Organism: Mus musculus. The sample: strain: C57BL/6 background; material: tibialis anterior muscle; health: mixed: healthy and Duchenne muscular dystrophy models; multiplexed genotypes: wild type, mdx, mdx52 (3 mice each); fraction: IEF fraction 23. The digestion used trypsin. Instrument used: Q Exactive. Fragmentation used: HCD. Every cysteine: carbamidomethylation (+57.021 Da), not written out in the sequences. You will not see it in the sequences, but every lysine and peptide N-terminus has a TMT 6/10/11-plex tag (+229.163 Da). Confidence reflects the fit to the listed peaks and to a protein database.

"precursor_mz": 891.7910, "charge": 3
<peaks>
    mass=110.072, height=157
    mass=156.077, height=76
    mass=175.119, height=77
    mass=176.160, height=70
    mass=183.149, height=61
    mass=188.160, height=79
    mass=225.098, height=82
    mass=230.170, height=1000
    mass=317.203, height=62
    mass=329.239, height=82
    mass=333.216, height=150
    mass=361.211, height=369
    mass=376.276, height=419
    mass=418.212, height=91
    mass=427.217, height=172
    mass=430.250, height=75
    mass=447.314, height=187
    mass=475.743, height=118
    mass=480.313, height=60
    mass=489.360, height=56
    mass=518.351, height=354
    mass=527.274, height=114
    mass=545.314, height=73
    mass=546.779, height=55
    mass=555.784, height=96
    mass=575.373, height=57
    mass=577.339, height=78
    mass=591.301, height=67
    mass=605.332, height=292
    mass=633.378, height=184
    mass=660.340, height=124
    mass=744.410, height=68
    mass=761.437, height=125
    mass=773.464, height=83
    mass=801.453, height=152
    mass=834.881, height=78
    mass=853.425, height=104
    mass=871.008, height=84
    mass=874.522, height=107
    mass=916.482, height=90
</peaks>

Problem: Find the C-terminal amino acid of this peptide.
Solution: Lysine (K)

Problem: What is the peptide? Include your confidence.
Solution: MPFPVN[+0.9840]HGASSEDSLLQDAAK (99%)

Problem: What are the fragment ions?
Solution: H immonium = 110.07 | whole tag = 230.17 | a1 = 333.22 | b1 = 361.21 | y1 = 376.28 | y2 = 447.31 | y3 = 518.35 | b7^2 = 527.27 | b8-H2O^2 = 546.78 | b8^2 = 555.78 | a3 = 577.34 | b9^2 = 591.30 | b3 = 605.33 | y4 = 633.38 | y5-NH3 = 744.41 | y5 = 761.44 | a5 = 773.46 | b5 = 801.45 | b14-H2O^2 = 834.88 | y6 = 874.52 | b6 = 916.48

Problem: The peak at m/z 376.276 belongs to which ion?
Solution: For m/z 376.276, the assignment is y1: the last residue (K), charge 1+.

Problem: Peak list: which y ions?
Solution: y1, y2, y3, y4, y5 and y6.